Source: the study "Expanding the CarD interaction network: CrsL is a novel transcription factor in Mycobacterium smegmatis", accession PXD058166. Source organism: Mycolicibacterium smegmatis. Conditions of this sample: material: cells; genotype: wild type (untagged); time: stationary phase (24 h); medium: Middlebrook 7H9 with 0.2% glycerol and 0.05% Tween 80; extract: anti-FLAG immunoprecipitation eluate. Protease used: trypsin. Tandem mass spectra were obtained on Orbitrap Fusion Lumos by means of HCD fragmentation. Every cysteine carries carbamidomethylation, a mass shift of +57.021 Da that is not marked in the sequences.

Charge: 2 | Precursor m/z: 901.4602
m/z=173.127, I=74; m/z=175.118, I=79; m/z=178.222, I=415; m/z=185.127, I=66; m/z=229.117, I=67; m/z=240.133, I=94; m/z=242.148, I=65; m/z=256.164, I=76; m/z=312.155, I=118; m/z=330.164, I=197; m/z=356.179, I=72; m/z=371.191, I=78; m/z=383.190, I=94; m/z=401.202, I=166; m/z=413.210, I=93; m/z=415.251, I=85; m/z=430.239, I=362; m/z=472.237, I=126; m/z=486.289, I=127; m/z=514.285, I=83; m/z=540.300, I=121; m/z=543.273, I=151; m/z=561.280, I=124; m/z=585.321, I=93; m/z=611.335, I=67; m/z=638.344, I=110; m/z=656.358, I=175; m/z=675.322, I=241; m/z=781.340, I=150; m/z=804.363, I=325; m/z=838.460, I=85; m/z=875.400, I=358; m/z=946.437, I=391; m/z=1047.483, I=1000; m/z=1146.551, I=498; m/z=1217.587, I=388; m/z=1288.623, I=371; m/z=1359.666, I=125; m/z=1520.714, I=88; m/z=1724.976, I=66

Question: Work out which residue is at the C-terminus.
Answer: Arginine (R)

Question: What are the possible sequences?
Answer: {"LTDLAAAVTAAENMPSAR": "99%"}

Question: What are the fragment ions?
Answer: {"y1": 175.118, "internal-LA": 185.127, "internal-DL": 229.117, "internal-AAV": 242.148, "internal-LAA": 256.164, "b3-18": 312.155, "b3": 330.164, "internal-DLAA": 371.191, "internal-TDLA": 401.202, "y4-17": 413.210, "y4": 430.239, "a5": 486.289, "b5": 514.285, "y5-18": 543.273, "y5": 561.280, "b6": 585.321, "b7-18": 638.344, "b7": 656.358, "y6": 675.322, "y7": 804.363, "b9-18": 838.460, "y8": 875.400, "y9": 946.437, "y10": 1047.483, "y11": 1146.551, "y12": 1217.587, "y13": 1288.623, "y14": 1359.666}